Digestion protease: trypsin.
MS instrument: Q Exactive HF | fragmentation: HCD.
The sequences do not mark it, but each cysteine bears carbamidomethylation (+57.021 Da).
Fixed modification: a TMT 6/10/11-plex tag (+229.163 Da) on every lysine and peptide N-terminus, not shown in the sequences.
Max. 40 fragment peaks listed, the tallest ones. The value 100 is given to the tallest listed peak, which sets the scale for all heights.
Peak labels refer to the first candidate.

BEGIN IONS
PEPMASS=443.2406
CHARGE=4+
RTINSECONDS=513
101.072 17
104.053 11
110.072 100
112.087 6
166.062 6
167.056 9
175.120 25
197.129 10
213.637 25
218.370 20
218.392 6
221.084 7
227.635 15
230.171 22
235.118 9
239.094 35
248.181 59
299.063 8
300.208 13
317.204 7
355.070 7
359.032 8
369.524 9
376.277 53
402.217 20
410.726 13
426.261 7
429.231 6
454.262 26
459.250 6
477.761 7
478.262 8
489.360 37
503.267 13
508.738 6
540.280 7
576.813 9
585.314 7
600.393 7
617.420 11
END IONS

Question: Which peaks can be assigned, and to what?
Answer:
376.277  y1
489.360  y2
617.420  y3
317.204  b1
454.262  b2
227.635  b2++
508.738  b7++
600.393  y3-NH3
576.813  y8-NH3++
101.072  imm Q
104.053  imm M
110.072  imm H
230.171  cleaved tag

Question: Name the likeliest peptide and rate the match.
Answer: SHM(+15.99)QGTEHQIK
Conf.: 0.99

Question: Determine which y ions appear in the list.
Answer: y1, y2 and y3.

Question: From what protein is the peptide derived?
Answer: Zinc finger, matrin-type 1 (Zmat1, A0ABK0KYD7), residues 261 to 271.